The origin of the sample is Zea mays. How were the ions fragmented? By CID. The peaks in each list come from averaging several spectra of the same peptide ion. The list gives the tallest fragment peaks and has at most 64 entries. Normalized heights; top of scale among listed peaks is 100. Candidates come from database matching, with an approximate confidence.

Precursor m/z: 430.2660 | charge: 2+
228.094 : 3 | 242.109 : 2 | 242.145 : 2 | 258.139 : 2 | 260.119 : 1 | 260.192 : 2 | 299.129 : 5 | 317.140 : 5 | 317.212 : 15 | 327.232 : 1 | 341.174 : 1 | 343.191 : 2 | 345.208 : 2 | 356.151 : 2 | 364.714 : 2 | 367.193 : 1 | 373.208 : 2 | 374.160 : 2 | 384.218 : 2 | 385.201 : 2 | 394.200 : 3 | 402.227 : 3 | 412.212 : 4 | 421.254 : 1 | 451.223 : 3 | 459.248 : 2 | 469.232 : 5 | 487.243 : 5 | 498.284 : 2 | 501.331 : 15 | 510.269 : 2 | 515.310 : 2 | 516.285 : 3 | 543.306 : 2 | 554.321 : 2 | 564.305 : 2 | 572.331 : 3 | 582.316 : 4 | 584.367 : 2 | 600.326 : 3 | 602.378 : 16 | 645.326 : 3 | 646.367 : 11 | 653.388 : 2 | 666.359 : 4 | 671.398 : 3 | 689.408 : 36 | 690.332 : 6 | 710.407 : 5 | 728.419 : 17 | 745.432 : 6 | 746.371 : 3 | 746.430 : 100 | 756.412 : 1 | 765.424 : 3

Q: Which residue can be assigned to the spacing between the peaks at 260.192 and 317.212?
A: The distance between the peaks is 57.020, which fits the residue mass of glycine (G), 57.021.

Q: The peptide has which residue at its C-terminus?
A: Lysine, i.e. K.

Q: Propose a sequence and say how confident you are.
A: LGSTAIGLK (confident)

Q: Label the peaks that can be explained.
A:
m/z 242.109: int(STA-18)
m/z 242.145: int(AIG)
m/z 258.139: b3
m/z 260.119: int(STA)
m/z 260.192: y2
m/z 317.140: int(GSTA)
m/z 317.212: y3
m/z 341.174: b4-18
m/z 343.191: int(TAIG)
m/z 345.208: y7^2+
m/z 364.714: y8-18^2+
m/z 373.208: int(STAI)
m/z 412.212: b5-18
m/z 421.254: precursor-18^2+
m/z 501.331: y5
m/z 515.310: a6
m/z 543.306: b6
m/z 572.331: a7
m/z 582.316: b7-18
m/z 584.367: y6-18
m/z 600.326: b7
m/z 602.378: y6
m/z 671.398: y7-18
m/z 689.408: y7
m/z 728.419: y8-18
m/z 746.430: y8

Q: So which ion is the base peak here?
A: At m/z 746.430 the ion is y8, which denotes the last 8 residues (GSTAIGLK), charge 1+.

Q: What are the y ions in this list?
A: y2, y3, y5, y6, y7 and y8.